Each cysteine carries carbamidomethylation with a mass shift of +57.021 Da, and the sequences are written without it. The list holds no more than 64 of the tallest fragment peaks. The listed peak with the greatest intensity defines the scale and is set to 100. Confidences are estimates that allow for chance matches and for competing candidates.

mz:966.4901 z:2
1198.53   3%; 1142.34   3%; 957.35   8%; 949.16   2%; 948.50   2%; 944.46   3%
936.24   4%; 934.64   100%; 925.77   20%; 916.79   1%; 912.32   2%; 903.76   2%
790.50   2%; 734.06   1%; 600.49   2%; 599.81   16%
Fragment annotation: 790.50 [y8]; 1198.53 [y11 +HRD]; 599.81 [y11^2]; 1142.34 [b10]; 957.35 [prec-H2O^2]
Top candidate: TVM(ox)ITGDHRDTASAIATR
Probability correct: 60%
Also possible: -
Precursor neutral mass: 1930.966 Da

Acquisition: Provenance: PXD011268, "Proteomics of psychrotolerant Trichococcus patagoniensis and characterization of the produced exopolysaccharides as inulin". Organism: Trichococcus patagoniensis. Experimental condition: strain: DSM 18806T; material: cells; treatment: growth at 30 °C; extract: French press lysate, in-gel tryptic digest; fraction: gel slice a. Peptides were produced with trypsin as the protease. The spectra come from LTQ Orbitrap, and fragmentation was by CID. Fragment m/z values are accurate only to about 0.5.